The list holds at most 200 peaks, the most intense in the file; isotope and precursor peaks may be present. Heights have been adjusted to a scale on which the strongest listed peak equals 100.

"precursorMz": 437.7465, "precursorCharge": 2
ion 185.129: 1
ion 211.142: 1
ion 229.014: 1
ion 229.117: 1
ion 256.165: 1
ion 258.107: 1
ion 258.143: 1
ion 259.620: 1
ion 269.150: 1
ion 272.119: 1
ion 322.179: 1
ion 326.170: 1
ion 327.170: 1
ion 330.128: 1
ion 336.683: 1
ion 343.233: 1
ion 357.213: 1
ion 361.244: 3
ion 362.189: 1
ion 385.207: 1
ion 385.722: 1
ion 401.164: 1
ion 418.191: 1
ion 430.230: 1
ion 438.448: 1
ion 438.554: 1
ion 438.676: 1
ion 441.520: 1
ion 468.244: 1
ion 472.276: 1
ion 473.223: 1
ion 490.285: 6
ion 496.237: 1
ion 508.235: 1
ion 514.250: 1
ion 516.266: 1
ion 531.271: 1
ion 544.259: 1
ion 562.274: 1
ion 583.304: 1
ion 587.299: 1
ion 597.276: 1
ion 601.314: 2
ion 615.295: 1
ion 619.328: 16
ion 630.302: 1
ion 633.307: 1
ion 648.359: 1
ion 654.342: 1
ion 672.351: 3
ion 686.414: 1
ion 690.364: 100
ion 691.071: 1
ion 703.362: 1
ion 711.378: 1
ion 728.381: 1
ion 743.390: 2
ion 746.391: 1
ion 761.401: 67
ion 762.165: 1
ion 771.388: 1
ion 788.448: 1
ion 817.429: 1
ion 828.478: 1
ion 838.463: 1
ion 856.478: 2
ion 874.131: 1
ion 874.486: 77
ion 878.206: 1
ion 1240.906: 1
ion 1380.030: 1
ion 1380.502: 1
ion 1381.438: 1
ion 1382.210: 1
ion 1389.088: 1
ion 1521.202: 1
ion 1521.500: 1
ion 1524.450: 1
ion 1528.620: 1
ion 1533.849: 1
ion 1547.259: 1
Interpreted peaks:
361.24: y2+ +K(hib)K
490.29: y3+ +E
619.33: y4+ +E
690.36: y5+ +A
761.40: y6+ +A
185.13: b2+ +IA
256.17: b3+ +A
385.21: b4+ +E
514.25: b5+ +E
728.38: b6+ +K(hib)
343.23: y2-H2O+
472.28: y3-H2O+
601.31: y4-H2O+
672.35: y5-H2O+
336.68: y5-H2O++
743.39: y6-H2O+
496.24: b5-H2O+
357.21: a4+
874.49: precursor+
330.13: int. AEE
401.16: int. AAEE
473.22: int. EEK(hib)
544.26: int. AEEK(hib)
Candidate: IAAEEK(hib)K
How sure: 0.90
Not ruled out: n/a
Formula: C38H67N9O14
Theoretical neutral mass: 873.4807 Da
From protein: ATP synthase F(0) complex subunit e, mitochondrial (Atp5me, Q06185)
Position in protein: 43-49
Organism: Mus musculus
Order taken from the database: none

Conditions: Organism(s): Mus musculus. Proteolytic enzyme: trypsin. MS/MS acquired on timsTOF Pro. These are deconvoluted peaks, so an ion of higher charge, the precursor included, can appear at its 1+ m/z.